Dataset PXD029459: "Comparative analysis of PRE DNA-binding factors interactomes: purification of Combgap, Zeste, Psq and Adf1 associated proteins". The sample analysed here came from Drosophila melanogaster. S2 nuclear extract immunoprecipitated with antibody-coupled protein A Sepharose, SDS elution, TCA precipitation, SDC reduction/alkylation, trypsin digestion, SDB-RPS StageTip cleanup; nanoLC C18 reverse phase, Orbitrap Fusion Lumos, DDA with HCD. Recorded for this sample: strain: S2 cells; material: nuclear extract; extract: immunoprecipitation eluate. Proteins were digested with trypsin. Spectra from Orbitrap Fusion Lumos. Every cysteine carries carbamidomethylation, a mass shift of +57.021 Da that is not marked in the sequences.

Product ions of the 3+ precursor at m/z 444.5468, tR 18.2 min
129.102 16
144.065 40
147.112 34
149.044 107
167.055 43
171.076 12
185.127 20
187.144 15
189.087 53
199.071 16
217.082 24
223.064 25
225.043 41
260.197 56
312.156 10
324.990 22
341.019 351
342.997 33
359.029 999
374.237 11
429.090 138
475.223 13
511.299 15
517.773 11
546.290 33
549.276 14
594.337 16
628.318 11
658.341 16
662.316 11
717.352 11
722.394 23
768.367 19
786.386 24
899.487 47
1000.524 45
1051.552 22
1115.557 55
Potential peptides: {"DTDTLQM[Oxidation]HNIK": "secure"}
Modifications: oxidation on M7 | Chemical formula: C54H90N16O21S | Share of listed intensity explained: 20% | Source protein: Ubiquilin-like protein (Ubqn, Q9VWD9) | Residues: 59-69
Annotation: 129.102 [y1-H2O], 147.112 [y1], 189.087 [a2], 199.071 [b2-H2O], 217.082 [b2], 260.197 [y2], 374.237 [y3], 511.299 [y4], 549.276 [y9-H2O++], 594.337 [y5-CH4SO], 658.341 [y5], 722.394 [y6-CH4SO], 786.386 [y6], 899.487 [y7], 1000.524 [y8], 1051.552 [y9-CH4SO], 1115.557 [y9]